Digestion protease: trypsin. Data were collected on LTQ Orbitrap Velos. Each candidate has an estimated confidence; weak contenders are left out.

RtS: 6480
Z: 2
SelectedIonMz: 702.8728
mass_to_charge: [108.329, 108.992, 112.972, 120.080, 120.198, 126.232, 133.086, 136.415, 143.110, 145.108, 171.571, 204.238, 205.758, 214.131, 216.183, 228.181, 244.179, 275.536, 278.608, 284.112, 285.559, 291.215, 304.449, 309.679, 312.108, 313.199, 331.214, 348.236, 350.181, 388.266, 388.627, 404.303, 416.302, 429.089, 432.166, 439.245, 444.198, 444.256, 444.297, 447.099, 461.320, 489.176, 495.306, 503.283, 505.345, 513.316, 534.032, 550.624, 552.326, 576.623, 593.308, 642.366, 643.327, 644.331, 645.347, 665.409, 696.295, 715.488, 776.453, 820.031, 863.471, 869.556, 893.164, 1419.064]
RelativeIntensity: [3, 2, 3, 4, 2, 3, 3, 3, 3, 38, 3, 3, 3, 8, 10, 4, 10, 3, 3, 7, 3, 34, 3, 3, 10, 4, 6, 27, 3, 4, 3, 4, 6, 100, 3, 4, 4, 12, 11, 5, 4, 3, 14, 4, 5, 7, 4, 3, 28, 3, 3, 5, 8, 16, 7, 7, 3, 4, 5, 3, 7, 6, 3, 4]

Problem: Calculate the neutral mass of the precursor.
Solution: Neutral mass: 1403.731 Da; formula: (m/z − 1.00728) × 2.

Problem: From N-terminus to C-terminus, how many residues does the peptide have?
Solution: 10 amino acid residues.

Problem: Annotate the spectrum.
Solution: 291.215 (y1), 348.236 (y2), 495.306 (y3), 552.326 (y4), 665.409 (y5), 244.179 (b1), 331.214 (b2), 444.297 (b3), 776.453 (y6-H2O), 863.471 (y7-H3PO4), 313.199 (b2-H2O), 513.316 (b4-H3PO4), 642.366 (b5-H3PO4), 216.183 (a1), 416.302 (a3), 120.080 (immonium F), 145.108 (cleaved tag)

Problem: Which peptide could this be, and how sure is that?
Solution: [iTRAQ4plex]-VSLS[Phospho]EIGFGK[iTRAQ4plex] (0.99)